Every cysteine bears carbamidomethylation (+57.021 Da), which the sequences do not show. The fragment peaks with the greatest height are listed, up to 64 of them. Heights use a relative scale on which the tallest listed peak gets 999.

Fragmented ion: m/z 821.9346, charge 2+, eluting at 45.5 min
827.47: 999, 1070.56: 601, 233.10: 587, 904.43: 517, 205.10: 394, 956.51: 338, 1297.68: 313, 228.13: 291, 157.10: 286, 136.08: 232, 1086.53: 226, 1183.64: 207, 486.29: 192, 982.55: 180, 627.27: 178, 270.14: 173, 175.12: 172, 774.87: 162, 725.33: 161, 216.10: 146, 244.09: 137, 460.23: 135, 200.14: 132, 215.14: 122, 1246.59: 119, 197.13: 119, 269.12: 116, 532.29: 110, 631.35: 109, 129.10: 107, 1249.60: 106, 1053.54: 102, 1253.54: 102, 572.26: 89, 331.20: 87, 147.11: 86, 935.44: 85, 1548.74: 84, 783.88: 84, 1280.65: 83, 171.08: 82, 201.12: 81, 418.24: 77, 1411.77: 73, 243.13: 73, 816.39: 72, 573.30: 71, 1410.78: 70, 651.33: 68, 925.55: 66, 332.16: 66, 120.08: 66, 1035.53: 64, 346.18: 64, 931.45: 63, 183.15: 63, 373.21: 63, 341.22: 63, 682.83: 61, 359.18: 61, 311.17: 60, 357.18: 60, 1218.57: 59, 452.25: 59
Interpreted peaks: [(129.10, "int GV-CO"), (157.10, "int GV"), (175.12, "y1"), (197.13, "int PV"), (200.14, "int IN-CO"), (205.10, "a2"), (216.10, "int NE-CO"), (228.13, "int IN"), (233.10, "b2"), (244.09, "int NE"), (341.22, "int INL"), (346.18, "b3"), (357.18, "int LNE"), (359.18, "int MIN"), (418.24, "y4"), (460.23, "b4"), (532.29, "y5"), (573.30, "b5"), (631.35, "y6"), (816.39, "b7"), (827.47, "y8"), (956.51, "y9"), (1053.54, "y10-NH3"), (1070.56, "y10"), (1183.64, "y11"), (1280.65, "y12-NH3"), (1297.68, "y12"), (1410.78, "y13")]
Interpretation: TMINLNEPVVNSGVR [high, 99%]
Elemental formula: C69H119N21O23S
Calculated monoisotopic mass: 1641.8508 Da
Error: +2.3 ppm
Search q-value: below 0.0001

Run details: Enzyme: trypsin. The experiment used HCD for fragmentation.